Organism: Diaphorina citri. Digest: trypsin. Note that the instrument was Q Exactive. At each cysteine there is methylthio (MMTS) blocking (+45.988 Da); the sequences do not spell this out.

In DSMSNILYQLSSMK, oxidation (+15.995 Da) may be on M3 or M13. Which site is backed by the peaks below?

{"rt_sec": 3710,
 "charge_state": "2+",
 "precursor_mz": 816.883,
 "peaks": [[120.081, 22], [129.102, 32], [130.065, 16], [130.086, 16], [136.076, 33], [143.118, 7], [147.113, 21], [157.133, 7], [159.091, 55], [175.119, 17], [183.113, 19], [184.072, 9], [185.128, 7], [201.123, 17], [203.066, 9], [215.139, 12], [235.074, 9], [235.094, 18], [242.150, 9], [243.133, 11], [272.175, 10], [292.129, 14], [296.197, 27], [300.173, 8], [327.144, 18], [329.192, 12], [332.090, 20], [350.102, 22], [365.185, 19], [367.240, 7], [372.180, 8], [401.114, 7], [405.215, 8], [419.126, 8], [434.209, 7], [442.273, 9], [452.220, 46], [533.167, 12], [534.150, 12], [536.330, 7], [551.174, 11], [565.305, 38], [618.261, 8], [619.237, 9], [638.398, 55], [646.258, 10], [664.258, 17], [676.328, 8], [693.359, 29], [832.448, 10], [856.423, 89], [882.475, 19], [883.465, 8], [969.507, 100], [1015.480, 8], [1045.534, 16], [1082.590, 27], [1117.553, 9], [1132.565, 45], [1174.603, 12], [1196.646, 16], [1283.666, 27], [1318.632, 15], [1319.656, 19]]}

Evidence: y4 at 452.220, y7 at 856.423 and y8 at 969.507. Fits M3. Does not fit M13. Result: site M3, DSM[Oxidation]SNILYQLSSMK.

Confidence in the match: high
Peak annotations: 129.102 is y1-18; 130.086 is y1-17; 136.076 is imm. Y; 147.113 is y1; 183.113 is LS-18 internal; 201.123 is LS internal; 203.066 is b2; 235.074 is SM[Oxidation] internal; 242.150 is QL internal; 292.129 is YQ internal; 332.090 is b3-18; 350.102 is b3; 365.185 is y3; 405.215 is LYQ internal; 419.126 is b4-18; 434.209 is y4-18; 452.220 is y4; 533.167 is b5-18; 534.150 is b5-17; 551.174 is b5; 565.305 is y5; 664.258 is b6; 676.328 is y6-17; 693.359 is y6; 856.423 is y7; 969.507 is y8; 1082.590 is y9; 1117.553 is b10-64; 1283.666 is y11